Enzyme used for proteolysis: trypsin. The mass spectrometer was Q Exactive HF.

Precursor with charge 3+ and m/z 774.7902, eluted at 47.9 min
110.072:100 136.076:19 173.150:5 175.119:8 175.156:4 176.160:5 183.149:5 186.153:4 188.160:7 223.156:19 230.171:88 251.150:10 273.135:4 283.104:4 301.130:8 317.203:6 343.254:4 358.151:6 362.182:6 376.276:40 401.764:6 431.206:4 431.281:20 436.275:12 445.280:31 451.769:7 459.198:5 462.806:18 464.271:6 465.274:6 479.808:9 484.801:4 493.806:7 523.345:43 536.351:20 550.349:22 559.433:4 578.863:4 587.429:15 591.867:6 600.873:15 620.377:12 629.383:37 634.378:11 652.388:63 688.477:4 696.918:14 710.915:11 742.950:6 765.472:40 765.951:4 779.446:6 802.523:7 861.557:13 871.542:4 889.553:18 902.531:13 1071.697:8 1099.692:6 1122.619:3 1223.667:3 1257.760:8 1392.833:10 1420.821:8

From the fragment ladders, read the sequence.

Precursor at m/z 774.7902 and 3+, hence neutral mass 2321.349 Da.

Series: y; read from: C-terminus; start: water plus a proton (19.018):
y1 376.276: +357.258 = K(+229.16)
y2 523.345: +147.069 = F
y3 652.388: +129.043 = E
y4 765.472: +113.084 = L/I
y5 902.531: +137.059 = H
y7 1122.619: +220.088 = a gap, perhaps G + Y
y8 1223.667: +101.048 = T
From the end of the y ladder to the whole peptide (MH+): 1098.69 = a gap, not read here

From a start of one proton (1.007), the b ions read from the N-terminal end:
b1 587.429: +586.422 = K(+229.16) with the terminal +229.16
b2 688.477: +101.048 = T
b 802.523: +114.046 = maybe N, or G + G
b 889.553: +87.030 = S
b 1099.692: +210.139 = a gap, perhaps L/I + P
b 1257.760: +158.068 = a gap, perhaps A + S, or G + T
b 1420.821: +163.061 = Y

Across the two ladders, b 1257.760 to the complement of y 1122.619: 57.02 = G

What the steps support is [TMT6plex]-K[TMT6plex]T(114.046 Da)S(210.139 Da)TGYHLEFK[TMT6plex]; they leave the rest open. Any L could be I.

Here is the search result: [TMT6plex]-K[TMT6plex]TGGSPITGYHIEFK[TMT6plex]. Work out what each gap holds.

114.046: GG, 114.043 by calculation
210.139: PI, 210.137 by calculation
Whole peptide: calculated 2321.335 Da, measured 2321.349.

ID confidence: confident, 99%
Peak identities:
| m/z | ion |
|---|---|
| 110.072 | H immonium |
| 230.171 | intact tag |
| 652.388 | y3 |
| 523.345 | y2 |
| 376.276 | y1 |
| 765.472 | y4 |
| 629.383 | b9^2+ |
| 445.280 | b5^2+ |
| 550.349 | b7^2+ |
| 223.156 | int. HI-CO |
| 136.076 | Y immonium |
| 889.553 | b5 |
| 600.873 | b8^2+ |
| 587.429 | b1 |
| 902.531 | y5 |
| 861.557 | a5 |
| 620.377 | b9-H2O^2+ |
| 436.275 | b5-H2O^2+ |
| 710.915 | b10^2+ |
| 634.378 | y3-H2O |
| 251.150 | int. HI |
| 1392.833 | a10 |
| 1420.821 | b10 |
| 1257.760 | b9 |
| 301.130 | int. YH |
| 1071.697 | a7 |
| 493.806 | b6^2+ |
| 451.769 | y5^2+ |
| 802.523 | b4 |
| 1099.692 | b7 |
| 591.867 | b8-H2O^2+ |
| 401.764 | b4^2+ |
| 779.446 | b11^2+ |
| 358.151 | int. GYH |
| 459.198 | int. TGYH |
| 484.801 | b6-H2O^2+ |
| 273.135 | int. YH-CO |
| 688.477 | b2 |
| 871.542 | b5-H2O |
| 559.433 | a1 |
| 1122.619 | y7 |
| 1223.667 | y8 |